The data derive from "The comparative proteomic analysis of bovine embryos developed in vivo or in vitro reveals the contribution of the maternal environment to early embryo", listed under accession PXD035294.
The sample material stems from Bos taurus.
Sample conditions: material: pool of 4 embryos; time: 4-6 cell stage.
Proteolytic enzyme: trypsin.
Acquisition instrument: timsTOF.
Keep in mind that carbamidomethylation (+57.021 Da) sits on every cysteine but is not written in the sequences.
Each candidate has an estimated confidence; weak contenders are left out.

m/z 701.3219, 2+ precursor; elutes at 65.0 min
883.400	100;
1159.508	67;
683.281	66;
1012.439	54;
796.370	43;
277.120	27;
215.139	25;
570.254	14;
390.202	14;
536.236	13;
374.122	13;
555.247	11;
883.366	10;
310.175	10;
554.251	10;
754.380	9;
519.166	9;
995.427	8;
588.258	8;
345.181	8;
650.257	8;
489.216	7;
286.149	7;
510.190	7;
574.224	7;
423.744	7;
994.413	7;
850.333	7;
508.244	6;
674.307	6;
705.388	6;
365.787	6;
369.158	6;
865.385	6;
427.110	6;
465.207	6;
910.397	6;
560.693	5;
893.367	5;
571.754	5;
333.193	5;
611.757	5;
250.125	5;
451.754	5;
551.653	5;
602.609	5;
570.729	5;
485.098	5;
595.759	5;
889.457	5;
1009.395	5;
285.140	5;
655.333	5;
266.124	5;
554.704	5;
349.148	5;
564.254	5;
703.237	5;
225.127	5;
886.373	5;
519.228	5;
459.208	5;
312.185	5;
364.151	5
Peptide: ELFESLEEDYK - secure
Theoretical neutral mass: 1400.6347 Da; Explained intensity: 62%; Backbone bonds with an ion: 7 of 10; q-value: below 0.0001; Precursor neutral mass: 1400.629 Da; Order not shown by the fragments: E1-L2, E8-D9, Y10-K11
What each peak is:
ion	m/z
y2	310.175
y4	554.251
y5	683.281
y6	796.370
y7	883.400
y8	1012.439
y9	1159.508
b3	390.202
y4-18	536.236
y7-18	865.385
y8-17	995.427
y9-17^2	571.754
b2-18	225.127
b5-18	588.258
a2	215.139
int. FE	277.120
int. FES	364.151
int. ESLE	459.208